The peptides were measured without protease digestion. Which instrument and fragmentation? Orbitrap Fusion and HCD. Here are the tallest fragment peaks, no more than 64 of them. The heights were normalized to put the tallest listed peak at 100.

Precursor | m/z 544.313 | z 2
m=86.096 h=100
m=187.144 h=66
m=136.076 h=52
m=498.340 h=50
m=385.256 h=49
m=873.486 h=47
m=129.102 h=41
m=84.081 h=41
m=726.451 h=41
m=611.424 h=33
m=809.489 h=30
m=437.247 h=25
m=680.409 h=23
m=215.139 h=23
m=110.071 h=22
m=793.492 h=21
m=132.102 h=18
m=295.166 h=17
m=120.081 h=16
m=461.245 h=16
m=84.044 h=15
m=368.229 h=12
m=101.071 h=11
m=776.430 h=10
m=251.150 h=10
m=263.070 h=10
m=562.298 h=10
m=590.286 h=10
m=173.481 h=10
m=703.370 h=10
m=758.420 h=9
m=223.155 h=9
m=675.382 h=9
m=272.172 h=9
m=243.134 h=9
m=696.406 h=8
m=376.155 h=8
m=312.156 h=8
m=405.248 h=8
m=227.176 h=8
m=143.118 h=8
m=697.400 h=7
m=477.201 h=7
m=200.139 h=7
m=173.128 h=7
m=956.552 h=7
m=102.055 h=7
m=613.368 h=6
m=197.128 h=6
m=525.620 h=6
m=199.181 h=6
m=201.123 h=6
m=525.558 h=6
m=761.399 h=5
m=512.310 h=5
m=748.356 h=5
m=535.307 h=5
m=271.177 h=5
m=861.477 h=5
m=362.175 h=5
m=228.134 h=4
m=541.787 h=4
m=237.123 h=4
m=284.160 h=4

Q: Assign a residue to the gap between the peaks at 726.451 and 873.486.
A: The interval measures 147.035 and matches methionine (M) with oxidation, residue mass 147.035.

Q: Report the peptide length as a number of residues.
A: The peptide is 9 residues long.

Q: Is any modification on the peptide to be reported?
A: Yes, the peptide carries oxidation on M3.

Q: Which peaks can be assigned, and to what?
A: [(86.10, "immonium L/I"), (132.10, "y1"), (187.14, "a2"), (197.13, "b2-H2O"), (199.18, "int. IL-CO"), (215.14, "b2"), (227.18, "int. IL"), (263.07, "int. M(ox)D"), (271.18, "y2-NH3"), (362.18, "b3"), (368.23, "y3-NH3"), (376.16, "int. LM(ox)D"), (385.26, "y3"), (405.25, "y7-CH4SO²⁺"), (437.25, "y7²⁺"), (477.20, "b4"), (498.34, "y4"), (512.31, "parent-CH4SO²⁺"), (535.31, "parent-H2O²⁺"), (590.29, "b5"), (611.42, "y5"), (703.37, "b6"), (726.45, "y6"), (809.49, "y7-CH4SO"), (873.49, "y7")]

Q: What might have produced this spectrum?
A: TLM(ox)DILPRI
ID confidence: 0.99
Runners-up: none in contention

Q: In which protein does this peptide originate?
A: WD repeat-containing protein 81 (WDR81, Q562E7), residues 1360 to 1368.

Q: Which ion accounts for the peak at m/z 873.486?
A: Ion y7 is the peak at m/z 873.486: the last 7 residues (MDILPRI), charge 1+.

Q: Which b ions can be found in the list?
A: b2, b3, b4, b5 and b6.

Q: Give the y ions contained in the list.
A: y1, y3, y4, y5, y6 and y7.